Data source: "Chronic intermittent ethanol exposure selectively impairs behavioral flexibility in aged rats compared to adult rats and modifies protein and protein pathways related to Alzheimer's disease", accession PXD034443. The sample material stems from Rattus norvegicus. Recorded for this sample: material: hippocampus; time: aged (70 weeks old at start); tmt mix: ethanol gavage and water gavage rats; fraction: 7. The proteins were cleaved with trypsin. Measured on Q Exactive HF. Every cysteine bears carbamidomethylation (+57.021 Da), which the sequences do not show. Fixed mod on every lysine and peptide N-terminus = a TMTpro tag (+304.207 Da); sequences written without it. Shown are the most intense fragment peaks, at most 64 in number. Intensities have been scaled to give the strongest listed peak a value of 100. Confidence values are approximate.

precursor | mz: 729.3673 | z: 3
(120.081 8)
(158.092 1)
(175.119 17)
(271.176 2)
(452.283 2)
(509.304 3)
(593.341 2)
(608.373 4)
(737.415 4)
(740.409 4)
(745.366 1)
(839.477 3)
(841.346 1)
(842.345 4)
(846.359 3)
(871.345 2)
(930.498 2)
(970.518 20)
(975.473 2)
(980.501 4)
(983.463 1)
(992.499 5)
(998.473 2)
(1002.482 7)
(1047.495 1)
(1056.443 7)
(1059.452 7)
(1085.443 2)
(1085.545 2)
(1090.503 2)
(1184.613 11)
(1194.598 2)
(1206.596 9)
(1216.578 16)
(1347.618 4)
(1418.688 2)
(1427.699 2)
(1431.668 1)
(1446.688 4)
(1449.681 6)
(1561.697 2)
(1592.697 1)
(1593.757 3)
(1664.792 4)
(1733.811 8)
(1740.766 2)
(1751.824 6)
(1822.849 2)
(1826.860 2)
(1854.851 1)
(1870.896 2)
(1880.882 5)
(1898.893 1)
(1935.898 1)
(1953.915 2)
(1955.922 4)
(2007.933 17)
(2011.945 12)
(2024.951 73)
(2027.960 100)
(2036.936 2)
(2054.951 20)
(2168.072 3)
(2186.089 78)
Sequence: FGVEQDVDMVFASFIR and a sodium ion in place of a proton (+21.982 Da), position not fixed by the fragments (confidence 0.90)
Neutral mass: 2185.080 Da
Peak identities: y1 175.119, y5 593.341, y6 740.409, y7 839.477, y8 970.518, y9 1085.545, y10 1184.613, y12 1449.681, b1 452.283, b2 509.304, b3 608.373, b4 737.415, b6 1002.482, b8 1216.578, b9 1347.618, b10 1446.688, b11 1593.757, b12 1664.792, b13 1751.824, b14 1898.893, y1-NH3 158.092, y2-NH3 271.176, y12-H2O 1431.668, y13-NH3 1561.697, b13-H2O 1733.811, b14-H2O 1880.882, a10 1418.688, a14 1870.896, precursor 2186.089, Imm-F 120.081